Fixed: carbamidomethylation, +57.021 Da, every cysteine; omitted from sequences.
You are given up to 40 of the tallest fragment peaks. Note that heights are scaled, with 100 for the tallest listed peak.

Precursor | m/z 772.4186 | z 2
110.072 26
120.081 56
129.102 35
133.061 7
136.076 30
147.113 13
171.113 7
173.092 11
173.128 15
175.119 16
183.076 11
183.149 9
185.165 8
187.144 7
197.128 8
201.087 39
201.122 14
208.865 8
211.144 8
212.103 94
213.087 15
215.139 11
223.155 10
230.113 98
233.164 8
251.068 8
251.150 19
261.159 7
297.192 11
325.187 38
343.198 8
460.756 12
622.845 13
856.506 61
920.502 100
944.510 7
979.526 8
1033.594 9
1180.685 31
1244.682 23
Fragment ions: 175.119 [y1] | 920.502 [y7] | 460.756 [y7^2] | 1033.594 [y8] | 1244.682 [y10] | 622.845 [y10^2] | 201.087 [b2] | 856.506 [y7-CH4SO] | 1180.685 [y10-CH4SO] | 183.076 [b2-H2O] | 173.092 [a2] | 325.187 [PNI internal] | 120.081 [immonium F]
Best match: EAVPNIPFQM(ox)LLR
Confidence in the match: probable
Mods: oxidation on M10
Mass error: -0.1 ppm
Matched intensity: 46%
Backbone bonds with an ion: 5 of 12
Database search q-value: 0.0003
Order not fixed by the main ion series: E1-A2, P4-N5, P7-L12

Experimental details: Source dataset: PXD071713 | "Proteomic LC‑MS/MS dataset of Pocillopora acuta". This one is from Pocillopora acuta. Sample conditions: material: whole larvae (pool of 10); time: stage 4 settler. Enzymatic digestion was performed using trypsin. Spectra were recorded on Q Exactive HF using HCD fragmentation.